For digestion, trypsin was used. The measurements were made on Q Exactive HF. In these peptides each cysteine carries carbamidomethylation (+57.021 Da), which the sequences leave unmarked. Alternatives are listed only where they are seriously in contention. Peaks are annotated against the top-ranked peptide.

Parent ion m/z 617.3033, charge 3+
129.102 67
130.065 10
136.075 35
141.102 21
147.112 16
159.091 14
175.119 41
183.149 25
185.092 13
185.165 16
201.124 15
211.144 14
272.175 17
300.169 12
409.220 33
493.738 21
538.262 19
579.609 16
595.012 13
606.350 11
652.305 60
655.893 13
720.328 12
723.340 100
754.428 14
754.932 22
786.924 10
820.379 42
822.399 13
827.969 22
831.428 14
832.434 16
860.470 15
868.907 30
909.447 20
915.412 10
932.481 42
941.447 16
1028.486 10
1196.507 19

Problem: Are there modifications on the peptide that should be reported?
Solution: No, there is none to report.

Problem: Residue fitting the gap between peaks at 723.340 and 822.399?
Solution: Delta = 99.059; match: valine (V) (residue mass 99.068).

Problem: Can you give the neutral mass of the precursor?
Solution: A neutral mass of 1848.888 Da follows from (m/z − 1.00728) × 3.

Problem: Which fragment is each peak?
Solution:
| m/z | ion |
|---|---|
| 175.119 | y1 |
| 183.149 | a2 |
| 185.092 | int PS |
| 201.124 | int SL |
| 211.144 | b2 |
| 409.220 | y3 |
| 538.262 | y4 |
| 579.609 | y16 3+ |
| 652.305 | y5 |
| 720.328 | y13 2+ |
| 723.340 | y6 |
| 820.379 | y15 2+ |
| 822.399 | y7 |
| 868.907 | y16 2+ |
| 909.447 | y8 |
| 941.447 | b9 |
| 1028.486 | b10 |
| 1196.507 | y11 |

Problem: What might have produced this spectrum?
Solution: LPSLDKDGDSVANEFSR [0.99]